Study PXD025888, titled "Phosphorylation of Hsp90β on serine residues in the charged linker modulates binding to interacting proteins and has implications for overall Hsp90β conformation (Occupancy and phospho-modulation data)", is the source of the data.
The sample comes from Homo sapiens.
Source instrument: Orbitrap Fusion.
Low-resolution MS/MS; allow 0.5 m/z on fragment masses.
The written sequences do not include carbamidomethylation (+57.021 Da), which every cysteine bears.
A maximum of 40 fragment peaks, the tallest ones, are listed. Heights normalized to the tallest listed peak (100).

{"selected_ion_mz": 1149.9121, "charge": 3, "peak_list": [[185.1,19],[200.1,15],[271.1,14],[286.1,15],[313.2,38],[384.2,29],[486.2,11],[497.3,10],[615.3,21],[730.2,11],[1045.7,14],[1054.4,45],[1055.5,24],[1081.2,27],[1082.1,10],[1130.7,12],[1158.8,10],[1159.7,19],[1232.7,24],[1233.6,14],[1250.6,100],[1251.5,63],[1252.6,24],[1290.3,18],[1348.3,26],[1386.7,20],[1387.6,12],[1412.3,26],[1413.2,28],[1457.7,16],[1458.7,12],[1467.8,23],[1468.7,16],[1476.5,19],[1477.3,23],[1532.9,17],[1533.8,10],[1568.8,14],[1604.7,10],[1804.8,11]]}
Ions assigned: y2 = 286.1 | y4 = 486.2 | y5 = 615.3 | y6 = 730.2 | y9 = 1054.4 | y11 = 1250.6 | y12 = 1386.7 | y13 = 1457.7 | y14 = 1604.7 | y16 = 1804.8 | y18++ = 1045.7 | y19++ = 1081.2 | y20++ = 1130.7 | y21++ = 1158.8 | y22++ = 1232.7 | y23++ = 1290.3 | y25++ = 1412.3 | y26++ = 1476.5 | y27++ = 1532.9 | b3 = 313.2 | b4 = 384.2 | b5 = 497.3 | y1 or b2 = 185.1 | y9 13C = 1055.5 | y11 13C = 1251.5 | y12 13C = 1387.6 | y13 13C = 1458.7
Rank 1: LAQALQEDDFGVAWVEAFAK[Label:13C(6)15N(2)]PVPQVDEAETR[Label:13C(6)15N(4)]
Estimated probability: 0.99
Mods: a heavy SILAC label on K20 and a heavy SILAC label on R31
Molecular formula: C142[13C]12H233N33[15N]6O50
Theoretical neutral mass: 3446.7113 Da
Mass error: +0.9 ppm
Bond coverage: 20 of 30